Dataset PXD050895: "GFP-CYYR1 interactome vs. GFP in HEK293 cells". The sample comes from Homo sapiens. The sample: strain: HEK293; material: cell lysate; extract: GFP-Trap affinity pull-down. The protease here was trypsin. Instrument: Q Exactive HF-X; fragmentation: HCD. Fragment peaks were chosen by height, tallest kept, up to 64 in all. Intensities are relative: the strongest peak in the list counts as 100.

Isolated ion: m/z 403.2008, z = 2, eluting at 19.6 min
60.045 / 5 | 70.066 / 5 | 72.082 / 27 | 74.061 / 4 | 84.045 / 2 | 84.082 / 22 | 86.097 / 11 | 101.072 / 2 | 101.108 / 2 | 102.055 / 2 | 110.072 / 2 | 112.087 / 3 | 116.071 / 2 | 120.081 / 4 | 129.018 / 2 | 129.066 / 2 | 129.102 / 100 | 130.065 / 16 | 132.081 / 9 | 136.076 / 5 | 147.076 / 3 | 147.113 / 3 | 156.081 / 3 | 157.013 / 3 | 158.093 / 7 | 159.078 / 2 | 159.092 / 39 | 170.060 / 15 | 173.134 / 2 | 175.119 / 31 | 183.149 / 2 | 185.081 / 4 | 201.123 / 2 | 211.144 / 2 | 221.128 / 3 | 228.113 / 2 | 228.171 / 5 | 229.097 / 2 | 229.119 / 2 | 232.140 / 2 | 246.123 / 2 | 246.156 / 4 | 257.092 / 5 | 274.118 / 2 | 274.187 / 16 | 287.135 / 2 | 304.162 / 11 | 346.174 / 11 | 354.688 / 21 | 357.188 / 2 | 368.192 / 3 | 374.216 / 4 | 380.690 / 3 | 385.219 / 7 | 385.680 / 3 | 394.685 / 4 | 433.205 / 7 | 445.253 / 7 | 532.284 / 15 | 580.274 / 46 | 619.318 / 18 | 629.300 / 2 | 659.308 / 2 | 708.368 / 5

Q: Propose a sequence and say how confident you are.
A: WSSAQAR, 99%

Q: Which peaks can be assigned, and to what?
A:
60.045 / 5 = immonium S | 70.066 / 5 = ? | 72.082 / 27 = ? | 74.061 / 4 = ? | 84.045 / 2 = immonium Q-NH3 | 84.082 / 22 = ? | 86.097 / 11 = ? | 101.072 / 2 = immonium Q | 101.108 / 2 = ? | 102.055 / 2 = ? | 110.072 / 2 = ? | 112.087 / 3 = immonium R-NH3 | 116.071 / 2 = ? | 120.081 / 4 = ? | 129.018 / 2 = ? | 129.066 / 2 = ? | 129.102 / 100 = ? | 130.065 / 16 = ? | 132.081 / 9 = ? | 136.076 / 5 = ? | 147.076 / 3 = ? | 147.113 / 3 = ? | 156.081 / 3 = ? | 157.013 / 3 = ? | 158.093 / 7 = y1-NH3 | 159.078 / 2 = ? | 159.092 / 39 = immonium W | 170.060 / 15 = ? | 173.134 / 2 = ? | 175.119 / 31 = y1 | 183.149 / 2 = ? | 185.081 / 4 = ? | 201.123 / 2 = ? | 211.144 / 2 = ? | 221.128 / 3 = ? | 228.113 / 2 = ? | 228.171 / 5 = ? | 229.097 / 2 = ? | 229.119 / 2 = ? | 232.140 / 2 = ? | 246.123 / 2 = a2 | 246.156 / 4 = y2 | 257.092 / 5 = ? | 274.118 / 2 = b2 | 274.187 / 16 = ? | 287.135 / 2 = SAQ internal | 304.162 / 11 = ? | 346.174 / 11 = ? | 354.688 / 21 = ? | 357.188 / 2 = y3-NH3 | 368.192 / 3 = ? | 374.216 / 4 = y3 | 380.690 / 3 = ? | 385.219 / 7 = ? | 385.680 / 3 = ? | 394.685 / 4 = parent-NH3++ | 433.205 / 7 = ? | 445.253 / 7 = y4 | 532.284 / 15 = y5 | 580.274 / 46 = ? | 619.318 / 18 = y6 | 629.300 / 2 = ? | 659.308 / 2 = ? | 708.368 / 5 = ?